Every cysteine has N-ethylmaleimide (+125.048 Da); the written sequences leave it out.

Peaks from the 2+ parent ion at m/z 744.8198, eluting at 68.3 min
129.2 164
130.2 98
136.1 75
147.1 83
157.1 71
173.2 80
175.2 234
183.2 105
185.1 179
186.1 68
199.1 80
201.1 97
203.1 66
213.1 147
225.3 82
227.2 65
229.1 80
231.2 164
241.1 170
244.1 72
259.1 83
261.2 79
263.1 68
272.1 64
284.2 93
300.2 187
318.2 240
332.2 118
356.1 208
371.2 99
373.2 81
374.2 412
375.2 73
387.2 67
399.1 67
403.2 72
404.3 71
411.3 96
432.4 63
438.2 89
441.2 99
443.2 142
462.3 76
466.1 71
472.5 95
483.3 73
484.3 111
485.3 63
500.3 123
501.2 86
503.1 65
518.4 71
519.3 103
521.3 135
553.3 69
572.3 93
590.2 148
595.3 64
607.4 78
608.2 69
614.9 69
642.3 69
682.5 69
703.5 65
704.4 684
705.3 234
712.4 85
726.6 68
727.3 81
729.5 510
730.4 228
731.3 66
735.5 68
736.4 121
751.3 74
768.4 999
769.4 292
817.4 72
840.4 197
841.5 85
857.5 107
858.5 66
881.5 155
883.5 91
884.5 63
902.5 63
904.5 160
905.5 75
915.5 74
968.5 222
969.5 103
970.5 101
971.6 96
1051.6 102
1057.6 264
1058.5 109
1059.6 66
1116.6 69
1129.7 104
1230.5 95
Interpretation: [Acetyl]-SEDFSLPAYM[Oxidation]DR
Certainty: good, 85%
Elemental formula: C64H93N15O24S; Error: +0.8 ppm; Intensity explained: 38%; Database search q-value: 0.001; From protein: Cytochrome c oxidase subunit 4 isoform 1, mitochondrial (COX4I1, P13073); Residues: 30-41; Taxon: Homo sapiens; Observed mass: 1487.625 Da
Labelled peaks:
136.1,imm(Y)
157.1,y1-H2O+
175.2,y1+
231.2,a2+
241.1,b2-H2O+
259.1,b2+
272.1,y2-H2O+
356.1,b3-H2O+
374.2,b3+
375.2,b3+ M+1
521.3,b4+
590.2,b5-H2O+
608.2,b5+
703.5,b6-H2O+
704.4,b6-NH3+
705.3,b6-NH3+ M+1
751.3,y6-NH3+
768.4,y6+
769.4,y6+ M+1
881.5,y7+
968.5,y8+
969.5,y8+ M+1
1230.5,y10+

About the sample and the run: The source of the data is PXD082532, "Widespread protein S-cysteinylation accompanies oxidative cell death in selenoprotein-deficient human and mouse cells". Species listed for the study: Homo sapiens and Mus musculus. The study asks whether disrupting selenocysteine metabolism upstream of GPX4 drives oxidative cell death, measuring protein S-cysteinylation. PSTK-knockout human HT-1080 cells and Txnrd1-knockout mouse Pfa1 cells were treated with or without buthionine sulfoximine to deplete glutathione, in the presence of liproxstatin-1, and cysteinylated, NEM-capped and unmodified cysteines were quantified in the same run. Recorded for this sample: extract: in-gel tryptic digest. Peptides were generated by digestion with trypsin. Which instrument and fragmentation? Orbitrap Fusion Lumos and HCD. MS2 resolution: low (0.5 m/z tolerance).